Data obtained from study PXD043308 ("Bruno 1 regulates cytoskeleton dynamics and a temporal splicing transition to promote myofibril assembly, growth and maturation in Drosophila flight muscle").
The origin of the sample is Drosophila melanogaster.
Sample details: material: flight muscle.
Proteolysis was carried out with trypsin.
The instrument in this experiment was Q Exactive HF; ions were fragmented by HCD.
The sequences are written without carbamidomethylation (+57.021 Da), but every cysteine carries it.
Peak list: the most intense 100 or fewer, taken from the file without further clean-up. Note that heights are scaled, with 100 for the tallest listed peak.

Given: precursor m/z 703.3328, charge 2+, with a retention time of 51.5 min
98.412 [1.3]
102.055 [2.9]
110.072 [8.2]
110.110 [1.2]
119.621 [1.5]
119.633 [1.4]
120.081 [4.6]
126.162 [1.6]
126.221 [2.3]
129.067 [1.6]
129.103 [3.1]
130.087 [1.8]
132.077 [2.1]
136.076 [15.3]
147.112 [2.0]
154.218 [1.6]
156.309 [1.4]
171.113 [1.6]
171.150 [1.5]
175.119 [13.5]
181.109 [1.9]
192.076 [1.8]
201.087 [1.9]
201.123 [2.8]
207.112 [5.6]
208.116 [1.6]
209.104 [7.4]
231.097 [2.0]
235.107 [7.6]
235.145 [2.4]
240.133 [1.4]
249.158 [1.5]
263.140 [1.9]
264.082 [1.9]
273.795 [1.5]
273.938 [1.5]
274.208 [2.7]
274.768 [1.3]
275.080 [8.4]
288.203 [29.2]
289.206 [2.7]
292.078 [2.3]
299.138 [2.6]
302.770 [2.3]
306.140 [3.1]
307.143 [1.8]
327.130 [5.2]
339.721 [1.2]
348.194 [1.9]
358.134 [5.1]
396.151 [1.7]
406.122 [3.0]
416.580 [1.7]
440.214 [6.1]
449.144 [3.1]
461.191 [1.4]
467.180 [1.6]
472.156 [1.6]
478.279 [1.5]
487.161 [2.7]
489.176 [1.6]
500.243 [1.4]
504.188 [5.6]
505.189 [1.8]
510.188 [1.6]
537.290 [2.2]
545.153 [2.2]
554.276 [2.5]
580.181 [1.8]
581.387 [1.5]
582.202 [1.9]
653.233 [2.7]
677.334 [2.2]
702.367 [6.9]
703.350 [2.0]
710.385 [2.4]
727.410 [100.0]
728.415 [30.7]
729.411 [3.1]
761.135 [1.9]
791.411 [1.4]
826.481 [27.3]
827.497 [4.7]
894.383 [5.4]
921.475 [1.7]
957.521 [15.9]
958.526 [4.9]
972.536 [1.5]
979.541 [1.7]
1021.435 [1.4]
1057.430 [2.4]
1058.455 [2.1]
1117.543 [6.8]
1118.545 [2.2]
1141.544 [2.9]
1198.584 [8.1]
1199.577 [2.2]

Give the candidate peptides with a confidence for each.
SSNCMVPINDIR - secure, 99%

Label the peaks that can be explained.
| m/z | ion |
|---|---|
| 175.119 | y1+ |
| 288.203 | y2+ |
| 727.410 | y6+ |
| 826.481 | y7+ |
| 957.521 | y8+ |
| 1117.543 | y9+ |
| 449.144 | b4+ |
| 580.181 | b5+ |
| 500.243 | y4-NH3+ |
| 710.385 | y6-NH3+ |
| 264.082 | internal-CM-CO |
| 275.080 | internal-NC |
| 292.078 | internal-CM |
| 406.122 | internal-NCM |
| 440.214 | internal-PIND |
| 505.189 | internal-NCMV |
| 289.206 | y2+ iso1 |
| 728.415 | y6+ iso1 |
| 729.411 | y6+ iso2 |
| 958.526 | y8+ iso1 |
| 1118.545 | y9+ iso1 |

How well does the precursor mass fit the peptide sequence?
The error is +1.5 ppm relative to the theoretical m/z of 703.3318.